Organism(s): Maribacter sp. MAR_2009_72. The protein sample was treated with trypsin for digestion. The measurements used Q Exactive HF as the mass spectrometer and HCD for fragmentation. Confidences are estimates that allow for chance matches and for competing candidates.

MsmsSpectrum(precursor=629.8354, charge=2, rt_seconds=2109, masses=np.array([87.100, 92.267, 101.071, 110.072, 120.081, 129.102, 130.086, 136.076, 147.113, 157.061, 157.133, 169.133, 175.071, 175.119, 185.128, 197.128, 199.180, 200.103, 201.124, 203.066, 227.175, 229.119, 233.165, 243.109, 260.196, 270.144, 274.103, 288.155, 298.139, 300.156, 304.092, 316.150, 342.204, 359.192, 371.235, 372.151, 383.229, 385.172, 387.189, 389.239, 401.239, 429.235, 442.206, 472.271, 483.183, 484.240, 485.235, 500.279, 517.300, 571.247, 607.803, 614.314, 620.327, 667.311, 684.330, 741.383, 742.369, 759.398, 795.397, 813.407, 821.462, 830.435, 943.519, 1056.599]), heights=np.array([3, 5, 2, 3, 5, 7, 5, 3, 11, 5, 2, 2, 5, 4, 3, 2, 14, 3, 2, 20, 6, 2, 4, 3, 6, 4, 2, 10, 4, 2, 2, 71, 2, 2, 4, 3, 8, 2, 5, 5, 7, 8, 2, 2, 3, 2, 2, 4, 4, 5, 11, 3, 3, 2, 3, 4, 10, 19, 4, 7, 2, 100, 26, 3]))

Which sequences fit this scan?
{"SDLIAQNQELK": "99%"}

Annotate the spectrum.
immonium Q 101.071
y1-H2O 129.102
y1-NH3 130.086
y1 147.113
IA-CO internal 157.133
a2 175.071
IA internal 185.128
LI-CO internal 199.180
AQ internal 200.103
DL-CO internal 201.124
b2 203.066
LI internal 227.175
DL internal 229.119
QN internal 243.109
y2 260.196
a3 288.155
b3-H2O 298.139
b3 316.150
DLI internal 342.204
NQE internal 372.151
y3 389.239
a4 401.239
b4 429.235
AQNQ internal 442.206
NQEL internal 485.235
y4 517.300
y5-NH3 614.314
y6-H2O 741.383
b7 742.369
y6 759.398
y7-NH3 813.407
y7 830.435
y8 943.519
y9 1056.599